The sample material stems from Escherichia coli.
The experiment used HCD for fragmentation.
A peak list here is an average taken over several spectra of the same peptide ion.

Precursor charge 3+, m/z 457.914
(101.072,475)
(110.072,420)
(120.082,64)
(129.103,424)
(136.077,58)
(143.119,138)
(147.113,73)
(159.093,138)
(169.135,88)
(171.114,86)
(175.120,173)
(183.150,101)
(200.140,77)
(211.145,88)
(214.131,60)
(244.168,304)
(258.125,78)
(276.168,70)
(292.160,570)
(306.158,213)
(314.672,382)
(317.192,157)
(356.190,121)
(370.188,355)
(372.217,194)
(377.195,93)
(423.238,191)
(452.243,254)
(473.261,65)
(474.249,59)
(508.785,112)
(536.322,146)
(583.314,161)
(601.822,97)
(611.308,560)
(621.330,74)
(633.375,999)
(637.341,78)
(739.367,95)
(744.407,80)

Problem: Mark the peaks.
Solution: y1 +R (175.12), y2 +T (276.17), y3 +F (423.24), y4 +L (536.32), y5 +P (633.38), y5++ (317.19), b2 +GR (214.13), b3 +Y (377.20), b4 +P (474.25), b5 +H (611.31), b5++ (306.16), b6 +Q (739.37), b6++ (370.19), y6-NH3 (744.41), y6-H2O++ (372.22), a5 (583.31), parent-NH3+++ (452.24), PL-CO internal (183.15), PL internal (211.15), Imm-Q (101.07), Imm-H (110.07), Imm-F (120.08), Imm-Y (136.08)

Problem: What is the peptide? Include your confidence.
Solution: GRYPHQPLFTR (almost certain, 99%)

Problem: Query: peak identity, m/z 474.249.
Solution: The identity of the m/z 474.249 peak is b4: the first 4 residues (GRYP), charge 1+.

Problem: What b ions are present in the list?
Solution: b2, b3, b4, b5 and b6.

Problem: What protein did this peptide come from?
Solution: Ferric enterobactin transport ATP-binding protein FepC (fepC, P23878), residues 105 to 115.

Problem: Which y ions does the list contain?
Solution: y1, y2, y3, y4 and y5.